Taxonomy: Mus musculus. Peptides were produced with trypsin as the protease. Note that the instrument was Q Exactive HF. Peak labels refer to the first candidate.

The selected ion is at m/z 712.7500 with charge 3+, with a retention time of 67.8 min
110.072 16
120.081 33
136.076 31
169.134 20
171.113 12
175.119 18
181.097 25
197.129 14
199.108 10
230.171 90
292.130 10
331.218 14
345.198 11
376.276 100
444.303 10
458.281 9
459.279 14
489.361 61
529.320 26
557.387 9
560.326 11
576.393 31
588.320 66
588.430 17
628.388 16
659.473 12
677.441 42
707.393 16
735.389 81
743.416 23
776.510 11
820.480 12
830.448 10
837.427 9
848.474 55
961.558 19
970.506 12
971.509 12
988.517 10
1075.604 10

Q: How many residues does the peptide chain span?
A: It contains 15 residues.

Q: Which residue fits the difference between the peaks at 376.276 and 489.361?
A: The separation is 113.085, consistent with leucine or isoleucine (L/I) at residue mass 113.084.

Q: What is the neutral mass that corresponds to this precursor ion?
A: Subtract 1.00728 from the m/z and multiply the result by 3: 2135.228 Da.

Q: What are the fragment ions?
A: 120.081 is F immonium, 171.113 is internal PT-CO, 181.097 is internal PT-H2O, 199.108 is internal PT, 230.171 is cleaved tag, 331.218 is b1, 376.276 is y1, 459.279 is b2, 489.361 is y2, 560.326 is a3, 576.393 is y3, 588.320 is b3, 677.441 is y4, 707.393 is a4, 735.389 is b4, 776.510 is y5, 820.480 is a5, 848.474 is b5, 961.558 is b6, 1075.604 is b7

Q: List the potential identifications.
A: [TMT6plex]-TQEFILNSPTVTSIK[TMT6plex] (99%)
Probable co-eluting peptide: [TMT6plex]-DLAVDSASPVYQAVIK[TMT6plex], 3+, precursor 712.08. Ions: 458.281 is b2, 529.320 is b3, 588.430 is y3, 628.388 is b4, 743.416 is b5, 830.448 is b6, 988.517 is b8